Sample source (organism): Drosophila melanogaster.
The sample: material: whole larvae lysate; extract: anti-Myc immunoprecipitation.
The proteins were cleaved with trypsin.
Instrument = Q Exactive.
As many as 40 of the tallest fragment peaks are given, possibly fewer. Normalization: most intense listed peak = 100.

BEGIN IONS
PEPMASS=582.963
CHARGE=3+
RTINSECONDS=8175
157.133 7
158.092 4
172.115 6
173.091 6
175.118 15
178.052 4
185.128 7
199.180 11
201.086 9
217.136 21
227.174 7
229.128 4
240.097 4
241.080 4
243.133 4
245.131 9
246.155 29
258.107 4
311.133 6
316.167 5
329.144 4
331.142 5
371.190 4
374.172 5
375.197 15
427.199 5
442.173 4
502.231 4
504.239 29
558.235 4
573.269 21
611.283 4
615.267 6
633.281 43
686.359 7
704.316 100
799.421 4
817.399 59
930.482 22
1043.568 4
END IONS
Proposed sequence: MLEQAMILLAEEEAR, secure
Calculated mass: 1745.8692 Da
Bond coverage: 12 of 14
Fragment matches: internal-LA-CO (157.133); y1-NH3+ (158.092); internal-AE-CO (173.091); y1+ (175.118); internal-LA (185.128); internal-IL-CO (199.180); internal-AE (201.086); a2+ (217.136); internal-IL (227.174); y2-NH3+ (229.128); internal-EQ-H2O (240.097); internal-LE (243.133); b2+ (245.131); y2+ (246.155); internal-EQ (258.107); internal-EQA-H2O (311.133); internal-AMI (316.167); internal-EQA (329.144); internal-QAM (331.142); internal-LEQ (371.190); b3+ (374.172); y3+ (375.197); b4+ (502.231); y4+ (504.239); b5+ (573.269); y5-H2O+ (615.267); y5+ (633.281); y14-H2O++ (799.421); b7+ (817.399); b8+ (930.482); b9+ (1043.568)